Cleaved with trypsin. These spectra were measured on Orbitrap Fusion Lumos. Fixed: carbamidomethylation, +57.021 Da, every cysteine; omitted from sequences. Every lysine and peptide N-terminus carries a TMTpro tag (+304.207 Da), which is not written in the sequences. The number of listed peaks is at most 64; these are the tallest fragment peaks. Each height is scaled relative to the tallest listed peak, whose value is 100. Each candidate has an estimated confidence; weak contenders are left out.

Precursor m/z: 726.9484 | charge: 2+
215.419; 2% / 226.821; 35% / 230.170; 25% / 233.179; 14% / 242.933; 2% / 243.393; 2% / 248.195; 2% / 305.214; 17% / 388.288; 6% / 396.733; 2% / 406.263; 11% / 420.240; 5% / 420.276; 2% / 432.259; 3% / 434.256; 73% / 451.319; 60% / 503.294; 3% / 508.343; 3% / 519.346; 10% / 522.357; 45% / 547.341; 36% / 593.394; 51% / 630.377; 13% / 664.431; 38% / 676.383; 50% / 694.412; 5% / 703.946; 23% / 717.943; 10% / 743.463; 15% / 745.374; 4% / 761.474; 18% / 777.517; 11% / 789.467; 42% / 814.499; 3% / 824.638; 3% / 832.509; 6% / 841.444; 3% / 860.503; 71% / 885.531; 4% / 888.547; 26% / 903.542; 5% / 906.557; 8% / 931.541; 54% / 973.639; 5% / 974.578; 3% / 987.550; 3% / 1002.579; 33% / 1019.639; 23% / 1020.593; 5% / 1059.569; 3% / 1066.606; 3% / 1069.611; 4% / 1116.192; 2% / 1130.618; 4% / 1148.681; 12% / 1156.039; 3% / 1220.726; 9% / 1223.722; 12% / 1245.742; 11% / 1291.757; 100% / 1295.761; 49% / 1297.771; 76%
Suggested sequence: EIT(fo)IAAAK, probability 0.90
Mods: formylation on T3
Molecular formula: C53[13C]14H115N11[15N]4O19
Error: -1.5 ppm
Share of listed intensity explained: 59%
Bond coverage: 7 of 7
Residues the ladder does not order: none
Peak labels: 434.26 = b1; 860.50 = b5; 451.32 = y1; 931.54 = b6; 593.39 = y3; 676.38 = b3; 522.36 = y2; 789.47 = b4; 664.43 = y4; 547.34 = b2; 1002.58 = b7; 888.55 = y6-H2O; 1019.64 = y7; 761.47 = a4; 305.21 = cleaved tag; 406.26 = a1; 777.52 = y5; 717.94 = prec-H2O++; 519.35 = a2; 906.56 = y6; 832.51 = a5; 903.54 = a6; 974.58 = a7